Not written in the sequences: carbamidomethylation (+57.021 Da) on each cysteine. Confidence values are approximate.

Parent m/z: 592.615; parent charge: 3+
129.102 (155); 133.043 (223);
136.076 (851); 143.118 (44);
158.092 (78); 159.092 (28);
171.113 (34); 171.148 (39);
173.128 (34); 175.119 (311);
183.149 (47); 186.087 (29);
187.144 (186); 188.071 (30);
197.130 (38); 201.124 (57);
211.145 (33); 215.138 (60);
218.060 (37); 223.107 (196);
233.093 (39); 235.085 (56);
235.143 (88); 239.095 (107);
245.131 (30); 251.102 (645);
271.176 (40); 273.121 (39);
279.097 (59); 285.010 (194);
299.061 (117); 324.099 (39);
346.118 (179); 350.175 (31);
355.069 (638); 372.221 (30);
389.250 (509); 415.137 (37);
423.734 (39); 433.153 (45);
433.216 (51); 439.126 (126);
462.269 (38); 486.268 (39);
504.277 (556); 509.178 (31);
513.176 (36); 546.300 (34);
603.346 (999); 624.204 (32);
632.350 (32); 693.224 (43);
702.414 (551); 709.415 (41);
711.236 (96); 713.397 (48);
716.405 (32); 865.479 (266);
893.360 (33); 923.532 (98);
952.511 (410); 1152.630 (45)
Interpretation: DYCGQSLSYVVDTLR, near certain, 99%
Chemical formula: C76H118N20O27S | Calculated mass: 1774.8196 Da | Cleavages seen: 11 of 14 | Order not shown by the fragments: D1-Y2, G4-Q5, T13-L14
Peak labels: imm. C(cam) = 133.043 | imm. Y = 136.076 | y1-NH3 = 158.092 | int(SL-CO) = 173.128 | y1 = 175.119 | int(GQ) = 186.087 | int(TL-CO) = 187.144 | int(TL-H2O) = 197.130 | int(SL) = 201.124 | int(TL) = 215.138 | int(CG) = 218.060 | a2 = 251.102 | y2-NH3 = 271.176 | int(GQS) = 273.121 | b2 = 279.097 | int(YC) = 324.099 | int(CGQ) = 346.118 | y3-NH3 = 372.221 | y3 = 389.250 | int(CGQS) = 433.153 | b3 = 439.126 | y4-H2O = 486.268 | y4 = 504.277 | int(YCGQ) = 509.178 | y5 = 603.346 | b5 = 624.204 | b6-H2O = 693.224 | y6 = 702.414 | b6 = 711.236 | y7 = 865.479 | y8 = 952.511 | y10 = 1152.630

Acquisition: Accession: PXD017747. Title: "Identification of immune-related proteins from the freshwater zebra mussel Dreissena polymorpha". Sample from Dreissena polymorpha. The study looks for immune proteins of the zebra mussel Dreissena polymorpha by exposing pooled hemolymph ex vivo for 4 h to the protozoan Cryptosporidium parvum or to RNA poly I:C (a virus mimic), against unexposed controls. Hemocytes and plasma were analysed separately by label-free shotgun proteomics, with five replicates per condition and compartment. Protease used: trypsin. Instrument for these spectra: Q Exactive HF.